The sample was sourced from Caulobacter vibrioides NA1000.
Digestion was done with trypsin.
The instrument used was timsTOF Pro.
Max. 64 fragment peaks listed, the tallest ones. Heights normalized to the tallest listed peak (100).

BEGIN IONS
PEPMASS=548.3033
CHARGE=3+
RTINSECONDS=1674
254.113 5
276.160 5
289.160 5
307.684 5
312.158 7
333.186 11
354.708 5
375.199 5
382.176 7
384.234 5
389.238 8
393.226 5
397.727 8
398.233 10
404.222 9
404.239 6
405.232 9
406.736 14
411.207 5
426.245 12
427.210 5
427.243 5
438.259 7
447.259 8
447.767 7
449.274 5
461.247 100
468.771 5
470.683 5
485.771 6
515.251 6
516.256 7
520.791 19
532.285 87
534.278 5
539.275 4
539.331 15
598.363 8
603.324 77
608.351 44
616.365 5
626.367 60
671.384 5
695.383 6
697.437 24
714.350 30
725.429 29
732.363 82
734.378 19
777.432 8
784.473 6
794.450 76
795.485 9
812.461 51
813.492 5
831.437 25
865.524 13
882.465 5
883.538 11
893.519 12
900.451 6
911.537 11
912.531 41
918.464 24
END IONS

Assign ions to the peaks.
461.25: y5; 532.29: y6; 732.36: y8; 603.32: y7; 794.45: b8-18; 626.37: b6; 812.46: b8; 608.35: b6-18; 714.35: y8-18; 725.43: b7; 831.44: y9; 697.44: a7; 918.46: y10; 520.79: b10^2; 539.33: b5; 406.74: b8^2; 426.25: b4; 893.52: b9-18; 883.54: a9; 333.19: y3; 911.54: b9; 404.22: y4; 447.26: b9-18^2; 397.73: b8-18^2; 777.43: y16-18^2; 515.25: y6-17; 784.47: a8; 900.45: y10-18; 354.71: b7-17^2

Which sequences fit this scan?
  ARPTLSVSVEAAGAGTR 99%

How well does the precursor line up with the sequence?
The m/z calculates to 548.3006, so the error is +5.0 ppm.

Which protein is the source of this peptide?
DUF4139 domain-containing protein (CCNA_01090, A0A0H3C8L8), residues 157 to 173.

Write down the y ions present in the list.
y3, y4, y5, y6, y7, y8, y9 and y10.

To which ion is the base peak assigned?
The peak at m/z 461.247 is assigned to y5, which represents the last 5 residues (GAGTR), charge 1+.